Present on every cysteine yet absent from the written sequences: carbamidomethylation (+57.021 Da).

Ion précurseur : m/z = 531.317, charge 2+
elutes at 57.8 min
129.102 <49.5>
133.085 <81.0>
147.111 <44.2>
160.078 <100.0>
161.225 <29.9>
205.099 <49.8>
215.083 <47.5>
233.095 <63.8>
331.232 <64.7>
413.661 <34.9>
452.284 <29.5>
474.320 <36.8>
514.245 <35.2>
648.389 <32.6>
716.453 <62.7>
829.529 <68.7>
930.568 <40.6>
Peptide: MTLIETLLK (confidence 99%)
Modifications: none | Calculated mass: 1060.6202 Da | Matched intensity: 53% | Bonds covered: 5 of 8 | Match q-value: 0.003 | Protein: Bromodomain adjacent to zinc finger domain protein 1A (athp-2, Q9N5L9) | Location: 1311-1319 | Organism: Caenorhabditis elegans | Measured neutral mass: 1060.619 Da | Residues the ladder does not order: I4-E5, T6-L8
Peak annotations: y7 at 829.529, b2 at 233.095, y6 at 716.453, a2 at 205.099, y1-H2O at 129.102, b2-H2O at 215.083, y1 at 147.111, y8 at 930.568, y4 at 474.320

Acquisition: Organism of origin: Caenorhabditis elegans. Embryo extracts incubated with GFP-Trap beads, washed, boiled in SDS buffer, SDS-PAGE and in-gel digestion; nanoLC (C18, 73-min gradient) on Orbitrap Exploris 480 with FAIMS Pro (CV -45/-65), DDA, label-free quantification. Recorded for this sample: material: embryos; treatment: heat stress (26 °C); extract: GFP-Trap immunoprecipitation. Digestion was done with trypsin. Run on Orbitrap Exploris 480, fragmented with HCD.